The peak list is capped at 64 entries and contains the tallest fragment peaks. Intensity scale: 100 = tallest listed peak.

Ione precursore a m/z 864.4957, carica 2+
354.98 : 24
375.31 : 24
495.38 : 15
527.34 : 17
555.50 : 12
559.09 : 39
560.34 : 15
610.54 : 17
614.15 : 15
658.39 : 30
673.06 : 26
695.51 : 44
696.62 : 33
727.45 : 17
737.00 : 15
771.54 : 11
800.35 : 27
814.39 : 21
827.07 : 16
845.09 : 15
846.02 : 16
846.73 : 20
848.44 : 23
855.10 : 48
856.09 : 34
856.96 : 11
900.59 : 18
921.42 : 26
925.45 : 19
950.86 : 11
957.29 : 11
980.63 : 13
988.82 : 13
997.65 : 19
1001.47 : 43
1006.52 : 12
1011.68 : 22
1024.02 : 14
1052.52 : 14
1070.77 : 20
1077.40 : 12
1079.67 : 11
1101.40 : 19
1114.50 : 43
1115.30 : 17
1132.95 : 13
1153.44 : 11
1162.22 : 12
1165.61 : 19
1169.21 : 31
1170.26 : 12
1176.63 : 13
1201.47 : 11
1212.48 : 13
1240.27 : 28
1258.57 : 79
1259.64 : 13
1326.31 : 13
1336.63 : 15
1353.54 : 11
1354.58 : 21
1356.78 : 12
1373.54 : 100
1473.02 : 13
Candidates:
* VGVVDGSLTELVAILDK (near certain)
Elemental formula: C77H134N18O26 | Calculated monoisotopic mass: 1726.9717 Da | Mass error: +3.0 ppm | Protein's organism: Lactiplantibacillus plantarum
Peaks accounted for:
y3 375.31
y5 559.09
y6 658.39
y7 771.54
y8 900.59
y9 1001.47
y10 1114.50
y11 1201.47
y12 1258.57
y13 1373.54
y14^2 737.00
b4 354.98
b6 527.34
b7 614.15
b10 957.29
b12 1169.21
b14 1353.54
b11-H2O 1052.52
prec-H2O^2 855.10
y10 M+1 1115.30
b12 M+1 1170.26
y12 M+1 1259.64

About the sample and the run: Taxon: Lactiplantibacillus plantarum WCFS1. Experimental condition: strain: WCFS1; material: culture supernatant proteins; medium: chemically defined medium; extract: TCA precipitation, SDS-PAGE gel slices; genotype: lgt deletion mutant; fraction: gel slice 5. The proteins were cleaved with trypsin. The measurements used LTQ Orbitrap as the mass spectrometer and CID for fragmentation. The fragment scans are low resolution (about ±0.5 m/z).